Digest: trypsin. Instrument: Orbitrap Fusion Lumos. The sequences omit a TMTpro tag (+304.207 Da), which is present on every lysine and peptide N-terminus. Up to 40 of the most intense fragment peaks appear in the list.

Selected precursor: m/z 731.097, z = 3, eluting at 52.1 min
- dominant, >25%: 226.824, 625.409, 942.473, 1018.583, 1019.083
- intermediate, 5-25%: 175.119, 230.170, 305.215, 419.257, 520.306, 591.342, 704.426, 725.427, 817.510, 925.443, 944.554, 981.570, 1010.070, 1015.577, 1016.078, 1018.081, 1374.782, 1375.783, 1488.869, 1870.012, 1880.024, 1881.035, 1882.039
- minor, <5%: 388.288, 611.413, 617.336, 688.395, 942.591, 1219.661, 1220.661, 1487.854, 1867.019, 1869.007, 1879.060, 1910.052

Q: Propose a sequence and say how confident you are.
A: NTALLKPNNSNQLR
ID confidence: 0.99
Not ruled out: none in contention

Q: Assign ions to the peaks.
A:
y1	175.119
whole tag	305.215
b1	419.257
b2	520.306
b3	591.342
y5	617.336
b6^2	625.409
b4	704.426
p-NH3^3	725.427
b5	817.510
y8-NH3	925.443
y8	942.473
y9	1374.782
y9+i	1375.783
y10	1487.854
y10+i	1488.869